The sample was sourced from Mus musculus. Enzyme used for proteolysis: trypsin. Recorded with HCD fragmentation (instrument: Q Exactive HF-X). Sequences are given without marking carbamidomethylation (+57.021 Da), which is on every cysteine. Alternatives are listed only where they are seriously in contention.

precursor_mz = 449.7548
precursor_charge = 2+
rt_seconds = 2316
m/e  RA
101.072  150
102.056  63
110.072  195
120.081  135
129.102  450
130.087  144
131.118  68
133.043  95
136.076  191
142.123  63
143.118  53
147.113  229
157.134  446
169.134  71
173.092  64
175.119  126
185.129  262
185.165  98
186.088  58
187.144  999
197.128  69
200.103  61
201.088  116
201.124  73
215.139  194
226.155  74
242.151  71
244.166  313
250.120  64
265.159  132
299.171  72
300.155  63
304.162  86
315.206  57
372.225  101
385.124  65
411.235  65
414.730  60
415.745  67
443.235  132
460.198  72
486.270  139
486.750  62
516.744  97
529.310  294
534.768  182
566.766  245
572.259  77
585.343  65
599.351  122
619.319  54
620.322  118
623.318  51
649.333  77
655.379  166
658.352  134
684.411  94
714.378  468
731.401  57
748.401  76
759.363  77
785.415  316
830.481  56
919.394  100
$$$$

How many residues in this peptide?
It has 9 residues.

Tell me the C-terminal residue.
K, lysine.

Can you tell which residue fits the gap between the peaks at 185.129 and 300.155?
The residue matching the gap of 115.026 is aspartate (D), residue mass 115.027.

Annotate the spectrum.
y7 714.38; y1-H2O 129.10; a2 157.13; y8 785.42; b2 185.13; y1 147.11; y1-NH3 130.09; y5 486.27; y6 599.35; y4 372.23; y2-NH3 201.12; b3 300.16; y3 315.21

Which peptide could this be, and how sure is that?
LADINGPAK - 98%

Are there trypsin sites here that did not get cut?
No, none.

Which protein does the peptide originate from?
cGMP-inhibited 3',5'-cyclic phosphodiesterase 3A (Pde3a, Q9Z0X4), residues 948 to 956; number of other genes with the same peptide: 1.